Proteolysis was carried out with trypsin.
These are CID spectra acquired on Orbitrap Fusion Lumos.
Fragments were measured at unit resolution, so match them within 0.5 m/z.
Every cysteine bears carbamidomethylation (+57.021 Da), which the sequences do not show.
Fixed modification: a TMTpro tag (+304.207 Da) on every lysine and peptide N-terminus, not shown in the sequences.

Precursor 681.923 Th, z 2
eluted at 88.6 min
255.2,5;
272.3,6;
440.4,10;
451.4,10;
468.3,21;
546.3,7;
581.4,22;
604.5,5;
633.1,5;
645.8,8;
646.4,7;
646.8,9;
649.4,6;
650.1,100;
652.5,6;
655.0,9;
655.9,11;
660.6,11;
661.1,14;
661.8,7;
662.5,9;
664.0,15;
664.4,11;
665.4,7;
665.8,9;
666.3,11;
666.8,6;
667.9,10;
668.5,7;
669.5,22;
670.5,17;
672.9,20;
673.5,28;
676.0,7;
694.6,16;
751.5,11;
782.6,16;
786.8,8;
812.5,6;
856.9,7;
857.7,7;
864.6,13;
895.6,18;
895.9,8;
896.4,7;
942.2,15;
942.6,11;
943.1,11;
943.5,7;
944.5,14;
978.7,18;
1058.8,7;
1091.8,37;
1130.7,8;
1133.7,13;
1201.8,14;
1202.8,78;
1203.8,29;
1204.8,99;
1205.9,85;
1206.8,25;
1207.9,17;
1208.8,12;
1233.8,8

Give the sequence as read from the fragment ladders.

The precursor's neutral mass is 1361.831 Da, given m/z 681.923 and charge 2+.

Series: y; read from: C-terminus; start: water plus a proton (19.018):
y2 272.3: +253.3 = tentatively P + R, order unknown
y ion 669.5: +397.2 = an unread stretch
y ion 782.6: +113.1 = L/I
y ion 895.6: +113.0 = L/I
Remainder from the last y ion to MH+: 467.2 = Y with the terminal +304.21

b ladder from the N-terminus, baseline proton = 1.007:
b1 468.3: +467.3 = Y with the terminal +304.21
b2 581.4: +113.1 = L/I
b3 694.6: +113.2 = L/I
b4 751.5: +56.9 = G
b5 864.6: +113.1 = L/I
b6 978.7: +114.1 = N
b7 1091.8: +113.1 = L/I
The whole peptide (MH+ - H2O) lies 253.0 above the last b ion, matching tentatively P + R, order unknown

Putting the steps together: YLLGLNL[253.3 Da]. This is not a full sequence. Any L could be I.

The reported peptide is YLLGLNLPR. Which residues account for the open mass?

Gap 253.3 -> PR (253.154)
Whole peptide: calculated 1361.836 Da, measured 1361.831.

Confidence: secure
Peak annotations: 255.2 y2-NH3, 272.3 y2, 440.4 a1, 468.3 b1, 581.4 b2, 652.5 y6-NH3, 669.5 y6, 672.9 precursor-H2O^2, 694.6 b3, 751.5 b4, 782.6 y7, 864.6 b5, 895.6 y8, 978.7 b6, 1091.8 b7